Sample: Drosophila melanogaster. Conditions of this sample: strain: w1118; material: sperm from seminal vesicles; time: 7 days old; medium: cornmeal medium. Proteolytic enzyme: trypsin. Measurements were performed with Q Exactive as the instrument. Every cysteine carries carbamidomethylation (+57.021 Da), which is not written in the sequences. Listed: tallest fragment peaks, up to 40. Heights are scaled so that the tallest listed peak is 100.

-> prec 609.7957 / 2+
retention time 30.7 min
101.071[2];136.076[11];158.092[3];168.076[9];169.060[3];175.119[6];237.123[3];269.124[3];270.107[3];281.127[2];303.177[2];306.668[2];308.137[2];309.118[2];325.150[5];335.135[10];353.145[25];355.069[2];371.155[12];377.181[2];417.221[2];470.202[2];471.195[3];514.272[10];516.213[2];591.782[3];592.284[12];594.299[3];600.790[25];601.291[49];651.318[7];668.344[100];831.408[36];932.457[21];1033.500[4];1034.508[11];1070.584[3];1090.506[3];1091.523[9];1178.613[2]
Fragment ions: 175.12 = y1; 303.18 = y2; 417.22 = y3; 514.27 = y4; 668.34 = y6; 831.41 = y7; 932.46 = y8; 1033.50 = y9; 594.30 = y5-NH3; 651.32 = y6-NH3; 168.08 = b2-H2O; 169.06 = b2-NH3; 269.12 = b3-H2O; 270.11 = b3-NH3; 371.16 = b4-NH3; 101.07 = a1; 158.09 = a2; 600.79 = p-H2O(2+); 136.08 = immonium Y
Peptide: QGTTYGPPNQR
Probability: 99%
Mods: none
Molecular formula: C51H79N17O18
Bond coverage: 8 of 10
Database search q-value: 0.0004
Taxon: Drosophila melanogaster
Precursor neutral mass: 1217.577 Da
Residues whose order the peaks leave open: Q1-G2, G6-P7